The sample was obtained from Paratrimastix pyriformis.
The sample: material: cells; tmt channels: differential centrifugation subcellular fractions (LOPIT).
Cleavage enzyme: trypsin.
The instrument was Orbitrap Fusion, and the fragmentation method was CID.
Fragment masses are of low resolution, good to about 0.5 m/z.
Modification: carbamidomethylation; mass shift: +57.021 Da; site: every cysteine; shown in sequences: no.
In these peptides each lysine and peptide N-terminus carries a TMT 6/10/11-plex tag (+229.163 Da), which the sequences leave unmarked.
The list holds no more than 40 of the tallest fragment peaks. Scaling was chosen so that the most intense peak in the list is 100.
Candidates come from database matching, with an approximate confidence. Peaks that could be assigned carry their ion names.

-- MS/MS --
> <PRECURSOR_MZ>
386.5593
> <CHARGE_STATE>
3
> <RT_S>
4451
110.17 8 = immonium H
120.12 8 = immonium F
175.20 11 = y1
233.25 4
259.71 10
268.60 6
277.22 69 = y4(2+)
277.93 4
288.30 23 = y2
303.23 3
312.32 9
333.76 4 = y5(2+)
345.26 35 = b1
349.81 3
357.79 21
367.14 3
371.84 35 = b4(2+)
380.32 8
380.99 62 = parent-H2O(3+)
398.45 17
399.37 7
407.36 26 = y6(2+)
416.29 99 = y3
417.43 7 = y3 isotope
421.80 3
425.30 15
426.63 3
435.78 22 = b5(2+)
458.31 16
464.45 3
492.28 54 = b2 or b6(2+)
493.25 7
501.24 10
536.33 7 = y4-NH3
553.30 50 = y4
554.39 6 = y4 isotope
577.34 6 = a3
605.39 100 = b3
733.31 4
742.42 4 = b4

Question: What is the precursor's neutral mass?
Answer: 1156.656 Da, found by subtracting 1.00728 from the m/z and multiplying the difference by 3.

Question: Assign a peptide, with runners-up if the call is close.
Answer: DFLHQLR
Estimated confidence: confident, 99%

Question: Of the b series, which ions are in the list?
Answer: b1, b3, b4 and b5.

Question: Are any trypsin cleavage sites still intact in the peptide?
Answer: It has none.

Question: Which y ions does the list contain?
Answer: y1, y2, y3, y4, y5 and y6.